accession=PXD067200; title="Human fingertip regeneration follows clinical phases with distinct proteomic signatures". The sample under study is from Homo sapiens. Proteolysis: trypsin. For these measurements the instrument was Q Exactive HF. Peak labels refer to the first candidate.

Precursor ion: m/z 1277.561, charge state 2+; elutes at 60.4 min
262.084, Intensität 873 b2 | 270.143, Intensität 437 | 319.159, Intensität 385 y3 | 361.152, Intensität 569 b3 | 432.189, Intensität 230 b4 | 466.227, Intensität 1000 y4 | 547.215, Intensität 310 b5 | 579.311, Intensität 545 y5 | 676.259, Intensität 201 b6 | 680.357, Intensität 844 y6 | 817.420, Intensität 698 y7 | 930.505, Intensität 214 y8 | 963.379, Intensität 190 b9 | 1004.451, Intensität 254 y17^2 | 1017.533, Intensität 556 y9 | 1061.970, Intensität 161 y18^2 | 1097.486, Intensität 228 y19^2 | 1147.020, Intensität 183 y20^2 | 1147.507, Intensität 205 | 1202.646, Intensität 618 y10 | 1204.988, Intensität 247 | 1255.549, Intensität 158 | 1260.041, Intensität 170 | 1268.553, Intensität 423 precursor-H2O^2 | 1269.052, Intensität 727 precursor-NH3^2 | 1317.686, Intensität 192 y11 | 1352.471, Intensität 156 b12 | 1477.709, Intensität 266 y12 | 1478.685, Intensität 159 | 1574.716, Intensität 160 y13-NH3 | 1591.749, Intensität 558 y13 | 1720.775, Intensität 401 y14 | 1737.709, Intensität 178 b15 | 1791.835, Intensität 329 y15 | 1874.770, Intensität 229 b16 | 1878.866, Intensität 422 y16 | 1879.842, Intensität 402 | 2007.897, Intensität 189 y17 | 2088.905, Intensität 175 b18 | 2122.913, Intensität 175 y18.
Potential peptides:
1) TC(cam)VADESAENC(cam)DK(cam)SLHTLFGDK (highly likely, 90%)
Modifications: carbamidomethylation on C2, carbamidomethylation on C11 and carbamidomethylation on K13; Calculated mass: 2553.1112 Da; Share of listed intensity explained: 88%; Bonds covered: 18 of 21; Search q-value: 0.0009; From protein: Albumin (ALB, P02768); Organism: Homo sapiens; Residues whose order the peaks leave open: T1-C2, G20-K22